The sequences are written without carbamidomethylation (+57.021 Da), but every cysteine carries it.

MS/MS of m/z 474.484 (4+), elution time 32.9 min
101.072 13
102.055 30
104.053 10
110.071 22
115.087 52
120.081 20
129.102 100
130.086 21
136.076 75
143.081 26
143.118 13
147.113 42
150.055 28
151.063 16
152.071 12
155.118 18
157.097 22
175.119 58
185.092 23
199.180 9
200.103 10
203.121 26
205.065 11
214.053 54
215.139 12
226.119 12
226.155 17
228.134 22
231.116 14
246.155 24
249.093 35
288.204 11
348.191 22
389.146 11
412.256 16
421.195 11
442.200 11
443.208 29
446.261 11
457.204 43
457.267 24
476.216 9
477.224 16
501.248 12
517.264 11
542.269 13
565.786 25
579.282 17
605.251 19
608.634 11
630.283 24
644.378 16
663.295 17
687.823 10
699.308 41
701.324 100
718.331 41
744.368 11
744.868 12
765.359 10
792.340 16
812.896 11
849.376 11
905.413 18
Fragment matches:
* 101.072 = immonium Q
* 102.055 = immonium E
* 110.071 = immonium H
* 115.087 = a2
* 129.102 = y1-H2O
* 130.086 = y1-NH3
* 143.081 = b2
* 147.113 = y1
* 348.191 = y3
* 477.224 = y4
* 517.264 = y9^2
* 542.269 = y14^3
* 565.786 = y10^2
* 608.634 = y16^3
* 663.295 = y6
* 687.823 = y12^2
* 701.324 = b13-NH3^2
* 744.368 = y13^2
* 744.868 = y13^2 13C
* 765.359 = b7
* 792.340 = y7
* 812.896 = y14^2
* 905.413 = y8
Putative peptide: AAQHLDEPKLEGEESNK 99%
Modifications: none
Molecular formula: C79H127N23O31
Theoretical neutral mass: 1893.9068 Da
Share of listed intensity explained: 40%
Bonds covered: 13 of 16
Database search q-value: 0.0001
Observed mass: 1893.907 Da

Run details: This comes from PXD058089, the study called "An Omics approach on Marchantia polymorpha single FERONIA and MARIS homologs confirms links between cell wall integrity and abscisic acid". Source organism: Marchantia polymorpha. Sample details: run type: fraction series; material: thallus with rhizoids; pooled conditions: Tak-1, Tak-2, Mpfer-1, Mpmri-1; extract: strong cation exchange fractionation; fraction: SCX fraction 7. Enzymatic digestion was performed using trypsin. Instrument = Q Exactive Plus; fragmentation = HCD.